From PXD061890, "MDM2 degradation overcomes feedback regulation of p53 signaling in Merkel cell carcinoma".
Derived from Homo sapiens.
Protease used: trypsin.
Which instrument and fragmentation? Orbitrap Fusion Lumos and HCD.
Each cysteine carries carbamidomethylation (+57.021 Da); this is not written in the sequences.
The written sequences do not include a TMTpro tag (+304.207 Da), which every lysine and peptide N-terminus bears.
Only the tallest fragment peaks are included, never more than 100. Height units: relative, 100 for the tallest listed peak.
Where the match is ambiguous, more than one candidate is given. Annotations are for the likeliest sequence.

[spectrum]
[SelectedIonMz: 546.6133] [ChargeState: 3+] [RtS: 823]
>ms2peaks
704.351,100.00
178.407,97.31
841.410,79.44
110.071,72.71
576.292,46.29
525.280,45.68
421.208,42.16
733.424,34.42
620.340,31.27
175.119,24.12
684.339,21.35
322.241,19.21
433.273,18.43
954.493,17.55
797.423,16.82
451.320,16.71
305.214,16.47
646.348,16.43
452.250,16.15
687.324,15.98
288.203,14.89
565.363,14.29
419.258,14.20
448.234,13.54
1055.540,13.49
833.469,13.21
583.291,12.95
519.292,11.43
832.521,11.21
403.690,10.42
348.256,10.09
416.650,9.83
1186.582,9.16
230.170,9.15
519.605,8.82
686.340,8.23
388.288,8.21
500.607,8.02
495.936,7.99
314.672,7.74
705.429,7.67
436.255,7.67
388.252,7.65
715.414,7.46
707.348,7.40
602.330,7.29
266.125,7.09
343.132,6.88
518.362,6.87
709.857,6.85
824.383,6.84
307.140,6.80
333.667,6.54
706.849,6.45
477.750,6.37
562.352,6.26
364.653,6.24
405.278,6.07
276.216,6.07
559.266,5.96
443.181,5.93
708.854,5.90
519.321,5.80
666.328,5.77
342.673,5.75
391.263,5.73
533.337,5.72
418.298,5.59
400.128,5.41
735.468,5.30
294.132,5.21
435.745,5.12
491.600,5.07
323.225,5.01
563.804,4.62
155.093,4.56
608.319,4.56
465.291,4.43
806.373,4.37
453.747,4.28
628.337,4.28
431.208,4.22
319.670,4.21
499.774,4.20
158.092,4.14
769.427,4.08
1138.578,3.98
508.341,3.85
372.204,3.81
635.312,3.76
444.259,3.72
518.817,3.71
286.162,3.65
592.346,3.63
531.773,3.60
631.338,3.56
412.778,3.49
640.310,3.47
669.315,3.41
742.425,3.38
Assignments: 175.119 y1 +R, 288.203 y2 +I, 448.234 y3 +C, 576.292 y4 +Q, 704.351 y5 +Q, 841.410 y6 +H, 421.208 y6++, 954.493 y7 +L, 477.750 y7++, 1055.540 y8 +T, 1186.582 y9 +M, 452.250 b1 +M[Oxidation], 583.291 b2 +M, 684.339 b3 +T, 797.423 b4 +L, 531.773 b6++ +HQ, 158.092 y1-NH3, 431.208 y3-NH3, 559.266 y4-NH3, 687.324 y5-NH3, 824.383 y6-NH3, 519.292 b2-CH4SO, 620.340 b3-CH4SO, 666.328 b3-H2O, 733.424 b4-CH4SO, 769.427 a4, 525.280 precursor-CH4SO+++, 266.125 HQ internal, 110.071 imm(H), 305.214 cleaved tag
Top candidate: M[Oxidation]MTLHQQCIR
Posterior probability: 0.95
PTMs: oxidation on M1
Chemical formula: C61[13C]7H117N19[15N]2O19S3
Calculated mass: 1636.8172 Da
Precursor error: +0.5 ppm
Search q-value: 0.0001
From protein: Elongin-A (ELOA, Q14241)